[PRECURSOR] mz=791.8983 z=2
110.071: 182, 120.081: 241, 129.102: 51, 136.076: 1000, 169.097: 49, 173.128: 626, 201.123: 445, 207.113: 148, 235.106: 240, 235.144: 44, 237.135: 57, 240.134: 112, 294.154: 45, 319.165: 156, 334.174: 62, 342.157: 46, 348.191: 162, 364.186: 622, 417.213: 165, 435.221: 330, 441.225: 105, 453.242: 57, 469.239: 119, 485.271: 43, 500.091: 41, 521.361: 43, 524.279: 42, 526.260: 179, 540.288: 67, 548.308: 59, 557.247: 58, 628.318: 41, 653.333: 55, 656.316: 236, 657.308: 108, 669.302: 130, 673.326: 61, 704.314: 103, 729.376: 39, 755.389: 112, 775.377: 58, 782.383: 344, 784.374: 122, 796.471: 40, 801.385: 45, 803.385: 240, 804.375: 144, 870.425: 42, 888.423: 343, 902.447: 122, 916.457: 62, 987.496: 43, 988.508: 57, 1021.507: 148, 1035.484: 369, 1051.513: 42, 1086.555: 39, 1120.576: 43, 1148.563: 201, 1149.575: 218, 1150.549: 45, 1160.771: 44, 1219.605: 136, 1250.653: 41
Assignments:
469.239 y4
526.260 y5
673.326 y6
801.385 y7
888.423 y8
1035.484 y9
1148.563 y10
1219.605 y11
201.123 b2
364.186 b3
435.221 b4
548.308 b5
417.213 b4-H2O
173.128 a2
207.113 internal-YA-CO
235.106 internal-YA
237.135 internal-HV
294.154 internal-GHV
342.157 internal-FGH
348.191 internal-LYA
441.225 internal-FGHV
110.071 imm(H)
120.081 imm(F)
136.076 imm(Y)
1149.575 y10 13C
Proposed sequence: SLYALFSQFGHVVD [very high]
Mods: none | Chemical formula: C75H107N17O21 | Calculated mass: 1581.7827 Da | Precursor mass error: -0.4 ppm | Bond coverage: 9 of 13 | From protein: U2 small nuclear ribonucleoprotein B'' (SNRPB2, P08579) | Measured neutral mass: 1581.782 Da | Order taken from the database: S1-L2, H11-D14

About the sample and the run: The sample was obtained from Homo sapiens. Experimental condition: extract: diGly (K-epsilon-GG) ubiquitin remnant enrichment; method: triplex SILAC (light/medium/heavy), basic reversed-phase fractionation, Q Exactive; silac mix: light lenalidomide 1 uM, medium lenalidomide 0.1 uM, heavy DMSO; fraction: 1. For these spectra the fragmentation method was HCD.